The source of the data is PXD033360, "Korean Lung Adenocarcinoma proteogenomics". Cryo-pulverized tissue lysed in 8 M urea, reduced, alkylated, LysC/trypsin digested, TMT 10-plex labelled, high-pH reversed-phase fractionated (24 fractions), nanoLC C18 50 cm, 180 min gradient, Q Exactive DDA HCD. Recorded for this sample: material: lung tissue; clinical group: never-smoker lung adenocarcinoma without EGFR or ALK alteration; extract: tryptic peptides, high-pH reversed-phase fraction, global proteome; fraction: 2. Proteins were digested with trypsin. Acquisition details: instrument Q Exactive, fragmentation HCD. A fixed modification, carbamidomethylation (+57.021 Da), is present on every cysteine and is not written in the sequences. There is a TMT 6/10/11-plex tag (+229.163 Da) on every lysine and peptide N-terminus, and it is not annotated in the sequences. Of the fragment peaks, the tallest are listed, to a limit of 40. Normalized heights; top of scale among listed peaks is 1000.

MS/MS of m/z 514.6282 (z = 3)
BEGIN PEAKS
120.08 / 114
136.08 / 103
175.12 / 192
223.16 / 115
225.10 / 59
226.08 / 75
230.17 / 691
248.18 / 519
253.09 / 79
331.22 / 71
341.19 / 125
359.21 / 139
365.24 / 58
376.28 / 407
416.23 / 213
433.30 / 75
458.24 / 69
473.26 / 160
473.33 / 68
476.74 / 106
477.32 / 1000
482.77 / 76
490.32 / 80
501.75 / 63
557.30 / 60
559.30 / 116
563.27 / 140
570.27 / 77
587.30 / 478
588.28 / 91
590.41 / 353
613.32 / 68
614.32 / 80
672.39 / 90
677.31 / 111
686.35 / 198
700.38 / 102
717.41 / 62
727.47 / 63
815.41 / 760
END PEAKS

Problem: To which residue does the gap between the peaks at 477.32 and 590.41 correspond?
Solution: The separation is 113.09, consistent with leucine or isoleucine (L/I) at residue mass 113.08.

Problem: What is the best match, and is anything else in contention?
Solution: ENNIDHITK (99%)

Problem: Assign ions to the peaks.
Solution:
internal-DH-CO	225.10
tag ion	230.17
internal-DH	253.09
a1	331.22
b1	359.21
y1	376.28
b2	473.26
b6++	476.74
y2	477.32
a3	559.30
b3-NH3	570.27
b3	587.30
y3	590.41
a4	672.39
b4	700.38
y4	727.47
b5	815.41

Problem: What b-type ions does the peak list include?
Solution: b1, b2, b3, b4, b5 and b6.

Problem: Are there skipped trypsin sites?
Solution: No, none.

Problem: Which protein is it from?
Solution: Acyl-CoA-binding domain-containing protein 6 (ACBD6, Q9BR61), residues 168 to 176.

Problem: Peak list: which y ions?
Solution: y1, y2, y3 and y4.